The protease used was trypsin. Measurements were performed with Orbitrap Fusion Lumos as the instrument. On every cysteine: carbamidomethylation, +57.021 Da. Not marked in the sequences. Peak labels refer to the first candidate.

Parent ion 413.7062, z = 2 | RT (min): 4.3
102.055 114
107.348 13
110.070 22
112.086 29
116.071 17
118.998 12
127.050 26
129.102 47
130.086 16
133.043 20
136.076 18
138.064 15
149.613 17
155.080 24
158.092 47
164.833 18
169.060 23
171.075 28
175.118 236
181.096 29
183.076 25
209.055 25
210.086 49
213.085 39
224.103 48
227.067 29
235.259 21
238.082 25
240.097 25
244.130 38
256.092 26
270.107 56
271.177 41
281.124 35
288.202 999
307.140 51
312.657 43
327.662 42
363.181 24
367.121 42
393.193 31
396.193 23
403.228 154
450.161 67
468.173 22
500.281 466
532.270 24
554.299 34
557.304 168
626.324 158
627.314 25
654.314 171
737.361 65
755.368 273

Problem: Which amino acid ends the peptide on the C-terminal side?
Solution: That is arginine (R).

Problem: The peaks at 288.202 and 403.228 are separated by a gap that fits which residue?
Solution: Subtraction gives 115.026, which matches the residue mass of aspartate (D) (115.027).

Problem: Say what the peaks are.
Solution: 112.086 is imm(R-17) | 155.080 is PG internal | 158.092 is y1-17 | 175.118 is y1 | 213.085 is DP internal | 270.107 is b3 | 271.177 is y2-17 | 288.202 is y2 | 403.228 is y3 | 557.304 is y5

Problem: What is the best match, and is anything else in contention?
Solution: GDPPGDLR (probable)

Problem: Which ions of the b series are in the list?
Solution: b3.